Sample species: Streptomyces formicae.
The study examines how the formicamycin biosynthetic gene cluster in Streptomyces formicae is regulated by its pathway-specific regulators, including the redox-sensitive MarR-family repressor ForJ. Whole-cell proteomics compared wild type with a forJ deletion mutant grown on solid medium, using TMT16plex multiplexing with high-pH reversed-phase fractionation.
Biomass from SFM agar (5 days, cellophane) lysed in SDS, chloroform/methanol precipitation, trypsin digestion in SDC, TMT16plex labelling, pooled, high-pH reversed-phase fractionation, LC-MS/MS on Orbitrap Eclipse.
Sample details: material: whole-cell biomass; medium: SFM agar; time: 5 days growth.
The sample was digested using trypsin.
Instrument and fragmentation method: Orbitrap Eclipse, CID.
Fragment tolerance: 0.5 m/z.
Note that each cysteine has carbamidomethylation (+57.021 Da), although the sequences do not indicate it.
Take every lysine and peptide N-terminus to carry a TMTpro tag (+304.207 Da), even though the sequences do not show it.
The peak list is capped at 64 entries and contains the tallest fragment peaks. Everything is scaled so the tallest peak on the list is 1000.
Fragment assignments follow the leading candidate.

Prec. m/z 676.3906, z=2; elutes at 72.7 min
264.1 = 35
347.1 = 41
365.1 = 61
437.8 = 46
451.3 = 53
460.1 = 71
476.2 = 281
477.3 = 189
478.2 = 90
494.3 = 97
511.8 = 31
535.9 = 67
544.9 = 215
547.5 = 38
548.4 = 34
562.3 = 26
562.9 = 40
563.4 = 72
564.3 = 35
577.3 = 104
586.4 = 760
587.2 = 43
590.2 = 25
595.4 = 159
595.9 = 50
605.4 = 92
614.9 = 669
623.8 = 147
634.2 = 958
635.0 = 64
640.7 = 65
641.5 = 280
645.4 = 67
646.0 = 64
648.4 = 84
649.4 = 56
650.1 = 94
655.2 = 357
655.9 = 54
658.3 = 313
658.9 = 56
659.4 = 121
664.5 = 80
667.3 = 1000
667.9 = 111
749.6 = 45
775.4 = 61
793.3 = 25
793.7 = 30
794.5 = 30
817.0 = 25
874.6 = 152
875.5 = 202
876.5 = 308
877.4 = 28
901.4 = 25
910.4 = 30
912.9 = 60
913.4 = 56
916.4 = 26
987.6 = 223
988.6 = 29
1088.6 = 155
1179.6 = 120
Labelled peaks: y3+ +TGS at 264.1, y4+ +T at 365.1, y5+ +L at 478.2, y6+ +V at 577.3, b3+ +SLG at 562.3, b5+ +NV at 775.4, b6+ +V at 874.6, b7+ +L at 987.6, b8+ +T at 1088.6, y4-H2O+ at 347.1, b4-H2O+ at 658.3, a4+ at 648.4, parent-H2O++ at 667.3, b7+ M+1 at 988.6
Top hit: SLGNVVLTTGS
Reliability: 99%
Mods: only the fixed ones
Elemental formula: C52[13C]7H103N13[15N]2O20
Source protein: D-3-phosphoglycerate dehydrogenase (KY5_5669, A0A291QGP0)
Precursor neutral mass: 1350.767 Da
Stretches of unproven order: S1-G3, N4-V5, T9-S11